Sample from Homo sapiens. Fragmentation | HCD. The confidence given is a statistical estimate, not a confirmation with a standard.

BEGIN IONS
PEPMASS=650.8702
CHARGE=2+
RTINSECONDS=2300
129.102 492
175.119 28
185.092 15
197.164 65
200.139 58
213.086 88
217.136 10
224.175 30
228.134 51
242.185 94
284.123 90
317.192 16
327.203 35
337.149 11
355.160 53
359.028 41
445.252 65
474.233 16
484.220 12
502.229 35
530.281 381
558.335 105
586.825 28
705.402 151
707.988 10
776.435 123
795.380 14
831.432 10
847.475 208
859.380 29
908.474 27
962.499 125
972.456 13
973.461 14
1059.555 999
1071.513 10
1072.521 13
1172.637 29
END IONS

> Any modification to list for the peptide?
No.

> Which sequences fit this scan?
KIPDAAFIQAAR (confidence 0.99)

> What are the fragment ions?
175.119 [y1]; 185.092 [internal-PD-CO]; 213.086 [internal-PD]; 224.175 [b2-H2O]; 242.185 [b2]; 284.123 [internal-PDA]; 317.192 [y3]; 355.160 [internal-PDAA]; 445.252 [y4]; 502.229 [internal-PDAAF]; 530.281 [y10 2+]; 558.335 [y5]; 586.825 [y11 2+]; 705.402 [y6]; 776.435 [y7]; 847.475 [y8]; 962.499 [y9]; 1059.555 [y10]; 1172.637 [y11]

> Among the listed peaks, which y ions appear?
y1, y3, y4, y5, y6, y7, y8, y9, y10 and y11.